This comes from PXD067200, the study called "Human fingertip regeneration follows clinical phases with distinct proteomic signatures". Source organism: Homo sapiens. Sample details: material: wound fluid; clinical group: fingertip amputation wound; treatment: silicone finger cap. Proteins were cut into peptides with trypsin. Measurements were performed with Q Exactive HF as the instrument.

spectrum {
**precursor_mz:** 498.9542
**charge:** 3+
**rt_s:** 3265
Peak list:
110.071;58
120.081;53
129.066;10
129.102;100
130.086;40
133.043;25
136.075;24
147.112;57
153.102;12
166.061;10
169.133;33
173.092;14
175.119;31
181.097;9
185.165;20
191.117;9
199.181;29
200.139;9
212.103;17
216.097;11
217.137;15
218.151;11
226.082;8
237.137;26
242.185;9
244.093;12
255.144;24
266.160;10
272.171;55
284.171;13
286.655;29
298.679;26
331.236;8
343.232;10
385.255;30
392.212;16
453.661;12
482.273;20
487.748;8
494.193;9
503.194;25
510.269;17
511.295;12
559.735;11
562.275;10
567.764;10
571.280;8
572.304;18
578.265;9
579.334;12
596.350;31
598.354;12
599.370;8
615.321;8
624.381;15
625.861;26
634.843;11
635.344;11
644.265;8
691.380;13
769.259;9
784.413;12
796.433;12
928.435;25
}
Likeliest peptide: LLKENLC(+57.02)LNLHK
Match probability: 0.99
Theoretical neutral mass: 1493.8388 Da
Precursor mass error: +1.3 ppm
Share of listed intensity explained: 37%
Cleavages seen: 8 of 11
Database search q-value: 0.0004
From protein: Apolipoprotein B-100 (APOB, P04114)
Identified fragments: 147.112 [y1], 284.171 [y2], 511.295 [y4], 624.381 [y5], 784.413 [y6], 634.843 [y10++], 691.380 [y11++], 598.354 [b5], 129.102 [y1-H2O], 130.086 [y1-NH3], 266.160 [y2-H2O], 562.275 [y9-NH3++], 169.133 [b3-H2O++], 199.181 [a2], 110.071 [imm. H], 133.043 [imm. C(cam)], 635.344 [y10++ isotope]